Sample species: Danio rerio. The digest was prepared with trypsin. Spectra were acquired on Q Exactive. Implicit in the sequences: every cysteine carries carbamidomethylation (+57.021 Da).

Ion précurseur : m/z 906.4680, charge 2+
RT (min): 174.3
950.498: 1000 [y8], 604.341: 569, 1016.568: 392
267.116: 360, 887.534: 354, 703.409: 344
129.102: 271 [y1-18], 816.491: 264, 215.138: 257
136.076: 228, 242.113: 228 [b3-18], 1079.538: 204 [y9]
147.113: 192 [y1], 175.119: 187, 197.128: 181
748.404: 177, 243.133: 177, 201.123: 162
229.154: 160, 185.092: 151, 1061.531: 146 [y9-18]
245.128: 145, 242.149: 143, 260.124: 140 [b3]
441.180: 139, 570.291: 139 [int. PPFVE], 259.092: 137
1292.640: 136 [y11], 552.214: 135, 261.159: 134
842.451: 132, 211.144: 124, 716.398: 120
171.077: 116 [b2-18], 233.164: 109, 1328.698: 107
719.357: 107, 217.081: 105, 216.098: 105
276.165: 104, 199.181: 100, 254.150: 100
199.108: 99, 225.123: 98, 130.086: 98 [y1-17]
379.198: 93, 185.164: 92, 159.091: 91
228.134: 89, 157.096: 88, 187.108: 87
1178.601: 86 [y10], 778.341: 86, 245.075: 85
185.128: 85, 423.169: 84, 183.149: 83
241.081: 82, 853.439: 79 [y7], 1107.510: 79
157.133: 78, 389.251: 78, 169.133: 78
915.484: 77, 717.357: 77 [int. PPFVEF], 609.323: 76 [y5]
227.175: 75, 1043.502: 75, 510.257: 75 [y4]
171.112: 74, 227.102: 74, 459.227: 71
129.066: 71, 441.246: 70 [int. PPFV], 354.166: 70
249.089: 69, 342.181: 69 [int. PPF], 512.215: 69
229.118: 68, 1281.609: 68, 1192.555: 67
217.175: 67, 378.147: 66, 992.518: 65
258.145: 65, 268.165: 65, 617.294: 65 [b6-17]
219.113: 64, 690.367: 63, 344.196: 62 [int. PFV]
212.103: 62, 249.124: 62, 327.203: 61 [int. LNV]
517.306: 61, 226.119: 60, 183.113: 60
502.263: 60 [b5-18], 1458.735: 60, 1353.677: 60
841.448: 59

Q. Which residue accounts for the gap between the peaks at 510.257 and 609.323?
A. The gap comes to 99.066. The residue that fits is valine (V), residue mass 99.068.

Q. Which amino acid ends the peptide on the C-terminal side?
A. Lysine, K.

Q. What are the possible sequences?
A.
  TSAFLNVEPPFVEFSK: 99%

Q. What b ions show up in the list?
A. b3.

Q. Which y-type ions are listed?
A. y1, y4, y5, y7, y8, y9, y10 and y11.

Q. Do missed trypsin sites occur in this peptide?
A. There are none.

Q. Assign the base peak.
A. The peak at m/z 950.498 is y8: the last 8 residues (PPFVEFSK), charge 1+.